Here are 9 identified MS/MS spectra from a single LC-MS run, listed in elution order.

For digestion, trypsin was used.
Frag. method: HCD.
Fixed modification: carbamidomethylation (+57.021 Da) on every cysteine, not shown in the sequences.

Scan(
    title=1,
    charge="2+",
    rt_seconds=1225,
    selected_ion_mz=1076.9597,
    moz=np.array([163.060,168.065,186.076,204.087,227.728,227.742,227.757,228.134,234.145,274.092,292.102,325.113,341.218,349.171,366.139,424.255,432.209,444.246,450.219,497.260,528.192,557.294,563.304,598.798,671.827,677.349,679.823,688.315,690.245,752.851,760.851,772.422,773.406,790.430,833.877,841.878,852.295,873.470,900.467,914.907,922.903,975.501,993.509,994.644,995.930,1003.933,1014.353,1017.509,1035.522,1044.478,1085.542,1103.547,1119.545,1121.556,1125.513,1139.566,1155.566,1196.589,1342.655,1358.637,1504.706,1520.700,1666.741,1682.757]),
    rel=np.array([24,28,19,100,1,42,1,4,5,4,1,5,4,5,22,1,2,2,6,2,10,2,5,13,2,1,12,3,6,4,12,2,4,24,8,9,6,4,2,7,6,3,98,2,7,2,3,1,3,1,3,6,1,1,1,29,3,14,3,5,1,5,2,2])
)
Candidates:
1) LNLTDSK, glycosylated (about 1362 Da of glycan, composition uncertain) [probable, 90%]
Ion assignments:
234.145 y2
349.171 y3
450.219 y4
563.304 y5
677.349 y6
228.134 b2
341.218 b3
557.294 b5
432.209 y4-H2O
424.255 b4-H2O
168.065 HexNAc-2H2O oxonium
186.076 HexNAc-H2O oxonium
204.087 HexNAc oxonium
366.139 HexHexNAc oxonium
497.260 Y1²⁺
528.192 Hex2HexNAc oxonium
598.798 Y2²⁺
671.827 Y2+Fuc²⁺
679.823 Y3²⁺
760.851 Y4²⁺
790.430 Y0
841.878 Y5²⁺
993.509 Y1
1139.566 Y1+Fuc
1196.589 Y2
1342.655 Y2+Fuc
1358.637 Y3
1520.700 Y4
1682.757 Y5

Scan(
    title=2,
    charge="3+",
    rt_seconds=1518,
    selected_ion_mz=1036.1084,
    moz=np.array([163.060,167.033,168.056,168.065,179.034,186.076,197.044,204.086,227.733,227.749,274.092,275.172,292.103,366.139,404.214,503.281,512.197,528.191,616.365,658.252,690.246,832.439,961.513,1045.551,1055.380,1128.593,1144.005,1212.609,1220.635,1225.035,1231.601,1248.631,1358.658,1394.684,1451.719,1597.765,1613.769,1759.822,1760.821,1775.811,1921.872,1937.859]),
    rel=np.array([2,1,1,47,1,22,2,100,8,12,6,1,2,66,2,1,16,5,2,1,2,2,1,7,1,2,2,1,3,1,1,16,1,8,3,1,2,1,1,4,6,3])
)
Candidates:
1) N[Glycan:HexNAc4Hex5Fuc1NeuAc1]VTDLVEGAK selected as M+1 [probable, 90%]
Ion assignments:
275.172 y3
404.214 y4
503.281 y5
616.365 y6
832.439 y8
168.065 HexNAc-2H2O oxonium
186.076 HexNAc-H2O oxonium
204.086 HexNAc oxonium
274.092 NeuAc-H2O oxonium
292.103 NeuAc oxonium
366.139 HexHexNAc oxonium
512.197 HexHexNAcFuc oxonium
528.191 Hex2HexNAc oxonium
1045.551 Y0
1248.631 Y1
1394.684 Y1+Fuc
1451.719 Y2
1597.765 Y2+Fuc
1613.769 Y3
1775.811 Y4
1937.859 Y5

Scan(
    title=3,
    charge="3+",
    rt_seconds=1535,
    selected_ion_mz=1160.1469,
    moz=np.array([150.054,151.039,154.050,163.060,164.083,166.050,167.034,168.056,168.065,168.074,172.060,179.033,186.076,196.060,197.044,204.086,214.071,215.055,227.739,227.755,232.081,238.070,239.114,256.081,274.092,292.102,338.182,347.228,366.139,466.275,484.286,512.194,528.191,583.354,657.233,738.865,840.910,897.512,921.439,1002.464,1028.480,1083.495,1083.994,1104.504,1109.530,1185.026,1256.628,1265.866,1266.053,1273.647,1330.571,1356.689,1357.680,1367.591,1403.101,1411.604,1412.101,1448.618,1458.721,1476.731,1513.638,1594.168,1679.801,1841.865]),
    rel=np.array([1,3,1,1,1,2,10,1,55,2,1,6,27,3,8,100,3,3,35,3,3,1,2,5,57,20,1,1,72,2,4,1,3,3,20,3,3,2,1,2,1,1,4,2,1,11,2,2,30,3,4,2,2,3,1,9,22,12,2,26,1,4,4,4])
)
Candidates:
1) FNDTNVVHTVK, glycosylated (about 2205 Da of glycan, composition uncertain) [probable, 90%]
Ion assignments:
347.228 y3
484.286 y4
583.354 y5
897.512 y8
338.182 y9³⁺
1028.480 b9
466.275 y4-H2O
1109.530 b10-H2O
168.065 HexNAc-2H2O oxonium
186.076 HexNAc-H2O oxonium
204.086 HexNAc oxonium
274.092 NeuAc-H2O oxonium
292.102 NeuAc oxonium
366.139 HexHexNAc oxonium
528.191 Hex2HexNAc oxonium
657.233 HexHexNAcNeuAc oxonium
738.865 Y1²⁺
921.439 Y3²⁺
1002.464 Y4²⁺
1083.495 Y5²⁺
1273.647 Y0
1476.731 Y1
1679.801 Y2
1841.865 Y3
239.114 internal-HT

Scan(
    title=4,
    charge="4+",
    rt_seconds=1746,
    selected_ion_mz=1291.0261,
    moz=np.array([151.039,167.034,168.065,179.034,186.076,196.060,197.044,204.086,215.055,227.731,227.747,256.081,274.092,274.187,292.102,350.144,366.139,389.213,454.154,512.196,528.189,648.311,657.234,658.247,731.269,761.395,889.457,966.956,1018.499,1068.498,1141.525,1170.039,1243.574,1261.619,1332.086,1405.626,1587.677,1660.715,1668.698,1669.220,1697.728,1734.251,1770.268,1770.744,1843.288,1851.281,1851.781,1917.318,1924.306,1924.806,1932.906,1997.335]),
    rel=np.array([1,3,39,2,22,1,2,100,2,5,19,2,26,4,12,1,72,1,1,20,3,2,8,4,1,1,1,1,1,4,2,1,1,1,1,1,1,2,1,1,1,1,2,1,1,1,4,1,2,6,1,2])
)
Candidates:
1) SPQSNGTSGVEQICVDVR, glycosylated (about 3227 Da of glycan, composition uncertain), taking the precursor as the M+1 isotope peak [probable, 90%]
Ion assignments:
274.187 y2
389.213 y3
648.311 y5
761.395 y6
889.457 y7
1018.499 y8
1261.619 y11
168.065 HexNAc-2H2O oxonium
186.076 HexNAc-H2O oxonium
204.086 HexNAc oxonium
274.092 NeuAc-H2O oxonium
292.102 NeuAc oxonium
366.139 HexHexNAc oxonium
512.196 HexHexNAcFuc oxonium
528.189 Hex2HexNAc oxonium
657.234 HexHexNAcNeuAc oxonium
966.956 Y0²⁺
1068.498 Y1²⁺
1141.525 Y1+Fuc²⁺
1170.039 Y2²⁺
1332.086 Y4²⁺
1932.906 Y0

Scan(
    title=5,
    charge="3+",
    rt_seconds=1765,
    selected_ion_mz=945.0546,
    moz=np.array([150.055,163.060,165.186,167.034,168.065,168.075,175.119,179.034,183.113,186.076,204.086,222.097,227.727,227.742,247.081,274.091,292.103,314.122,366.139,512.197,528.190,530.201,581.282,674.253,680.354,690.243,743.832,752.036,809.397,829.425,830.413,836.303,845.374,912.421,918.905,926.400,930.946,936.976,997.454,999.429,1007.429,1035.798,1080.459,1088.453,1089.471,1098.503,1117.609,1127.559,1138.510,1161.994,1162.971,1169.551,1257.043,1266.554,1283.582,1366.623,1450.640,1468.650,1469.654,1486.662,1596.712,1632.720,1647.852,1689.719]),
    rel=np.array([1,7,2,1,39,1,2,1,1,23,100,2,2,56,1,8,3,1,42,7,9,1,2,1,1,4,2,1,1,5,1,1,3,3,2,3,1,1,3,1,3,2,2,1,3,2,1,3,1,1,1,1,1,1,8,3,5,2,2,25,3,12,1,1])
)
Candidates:
1) NATGMEVGWYR, glycosylated (about 1550 Da of glycan, composition uncertain) [probable, 90%]
Ion assignments:
175.119 y1
581.282 y4
680.354 y5
809.397 y6
997.454 y8
1098.503 y9
1169.551 y10
168.075 b2-H2O
168.065 HexNAc-2H2O oxonium
186.076 HexNAc-H2O oxonium
204.086 HexNAc oxonium
366.139 HexHexNAc oxonium
512.197 HexHexNAcFuc oxonium
528.190 Hex2HexNAc oxonium
743.832 Y1²⁺
845.374 Y2²⁺
926.400 Y3²⁺
1007.429 Y4²⁺
1088.453 Y5²⁺
1283.582 Y0
1486.662 Y1
1632.720 Y1+Fuc

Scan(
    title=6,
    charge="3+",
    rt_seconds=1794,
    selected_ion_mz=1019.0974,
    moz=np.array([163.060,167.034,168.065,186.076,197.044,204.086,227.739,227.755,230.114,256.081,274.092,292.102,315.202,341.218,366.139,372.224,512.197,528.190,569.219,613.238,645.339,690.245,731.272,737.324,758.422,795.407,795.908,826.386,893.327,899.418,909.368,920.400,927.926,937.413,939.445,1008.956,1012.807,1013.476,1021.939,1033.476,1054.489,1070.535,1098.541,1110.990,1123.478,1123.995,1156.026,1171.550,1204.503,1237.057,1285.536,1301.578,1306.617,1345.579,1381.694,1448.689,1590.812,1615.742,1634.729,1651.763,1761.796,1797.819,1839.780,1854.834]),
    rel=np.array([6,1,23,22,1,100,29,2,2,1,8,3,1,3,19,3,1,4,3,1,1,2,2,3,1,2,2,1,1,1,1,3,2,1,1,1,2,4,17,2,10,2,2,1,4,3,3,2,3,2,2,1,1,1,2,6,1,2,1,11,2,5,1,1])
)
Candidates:
1) NSTLCDLCIGPAK with an N-glycan of about 1607 Da, composition not settled [probable, 90%]
Ion assignments:
315.202 y3
372.224 y4
645.339 y6
758.422 y7
1033.476 y9
168.065 HexNAc-2H2O oxonium
186.076 HexNAc-H2O oxonium
204.086 HexNAc oxonium
366.139 HexHexNAc oxonium
512.197 HexHexNAcFuc oxonium
528.190 Hex2HexNAc oxonium
826.386 Y1²⁺
899.418 Y1+Fuc²⁺
927.926 Y2²⁺
1008.956 Y3²⁺
1448.689 Y0
1651.763 Y1
1797.819 Y1+Fuc
1854.834 Y2

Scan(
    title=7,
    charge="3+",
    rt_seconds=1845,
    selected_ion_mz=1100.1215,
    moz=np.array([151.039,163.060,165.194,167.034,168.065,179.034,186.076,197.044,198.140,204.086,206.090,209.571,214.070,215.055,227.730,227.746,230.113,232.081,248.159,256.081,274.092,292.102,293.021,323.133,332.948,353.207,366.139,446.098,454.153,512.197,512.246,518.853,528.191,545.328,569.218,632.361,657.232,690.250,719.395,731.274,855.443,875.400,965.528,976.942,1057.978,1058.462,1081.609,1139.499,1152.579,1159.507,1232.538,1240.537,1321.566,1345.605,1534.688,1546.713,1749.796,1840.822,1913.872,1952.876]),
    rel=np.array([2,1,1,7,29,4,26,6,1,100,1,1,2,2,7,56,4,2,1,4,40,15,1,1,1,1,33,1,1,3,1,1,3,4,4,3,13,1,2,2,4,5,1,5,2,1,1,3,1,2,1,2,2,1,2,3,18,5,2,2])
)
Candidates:
1) GNYSCFVSSPSITK with an N-glycan of about 1752 Da, composition not settled [probable, 90%]
Ion assignments:
248.159 y2
545.328 y5
632.361 y6
719.395 y7
965.528 y9
168.065 HexNAc-2H2O oxonium
186.076 HexNAc-H2O oxonium
204.086 HexNAc oxonium
274.092 NeuAc-H2O oxonium
292.102 NeuAc oxonium
366.139 HexHexNAc oxonium
528.191 Hex2HexNAc oxonium
657.232 HexHexNAcNeuAc oxonium
875.400 Y1²⁺
976.942 Y2²⁺
1546.713 Y0
1749.796 Y1
1952.876 Y2

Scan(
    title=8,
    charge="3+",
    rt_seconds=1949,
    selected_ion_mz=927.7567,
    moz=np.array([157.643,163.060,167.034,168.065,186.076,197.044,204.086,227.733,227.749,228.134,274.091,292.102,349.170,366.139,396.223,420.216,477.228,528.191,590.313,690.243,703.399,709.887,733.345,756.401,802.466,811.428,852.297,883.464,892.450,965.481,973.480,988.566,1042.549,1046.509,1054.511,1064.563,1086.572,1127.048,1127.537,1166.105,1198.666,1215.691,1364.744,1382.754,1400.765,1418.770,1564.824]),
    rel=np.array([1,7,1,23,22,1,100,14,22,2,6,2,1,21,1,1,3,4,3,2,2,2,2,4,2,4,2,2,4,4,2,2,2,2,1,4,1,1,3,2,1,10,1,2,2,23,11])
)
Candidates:
1) NLSVVILGASDK carrying about 1566 Da of N-glycan of unsettled composition [probable, 90%]
Ion assignments:
349.170 y3
477.228 y5
590.313 y6
703.399 y7
802.466 y8
988.566 y10
228.134 b2
396.223 b4-H2O
168.065 HexNAc-2H2O oxonium
186.076 HexNAc-H2O oxonium
204.086 HexNAc oxonium
366.139 HexHexNAc oxonium
528.191 Hex2HexNAc oxonium
709.887 Y1²⁺
811.428 Y2²⁺
892.450 Y3²⁺
973.480 Y4²⁺
1054.511 Y5²⁺
1215.691 Y0
1418.770 Y1
1564.824 Y1+Fuc

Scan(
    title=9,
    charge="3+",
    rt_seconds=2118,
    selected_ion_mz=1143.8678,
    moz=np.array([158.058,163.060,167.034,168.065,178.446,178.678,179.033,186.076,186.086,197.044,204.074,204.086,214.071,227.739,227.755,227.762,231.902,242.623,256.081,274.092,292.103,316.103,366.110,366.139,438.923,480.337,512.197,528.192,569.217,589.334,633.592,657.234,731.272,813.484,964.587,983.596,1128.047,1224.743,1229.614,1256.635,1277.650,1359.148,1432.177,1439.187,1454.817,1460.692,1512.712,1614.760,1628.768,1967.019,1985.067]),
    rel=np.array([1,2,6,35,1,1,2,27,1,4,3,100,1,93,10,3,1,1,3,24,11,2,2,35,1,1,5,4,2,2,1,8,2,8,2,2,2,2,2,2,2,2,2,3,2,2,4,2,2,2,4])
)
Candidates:
1) NNVTEIQGIPGAASGLIK, glycosylated (about 1648 Da of glycan, composition uncertain) [probable, 90%]
Ion assignments:
813.484 y9
983.596 y11
1224.743 y13
1454.817 y15
168.065 HexNAc-2H2O oxonium
186.076 HexNAc-H2O oxonium
204.086 HexNAc oxonium
366.139 HexHexNAc oxonium
512.197 HexHexNAcFuc oxonium
528.192 Hex2HexNAc oxonium
1256.635 Y4²⁺
1985.067 Y1
186.086 internal-QG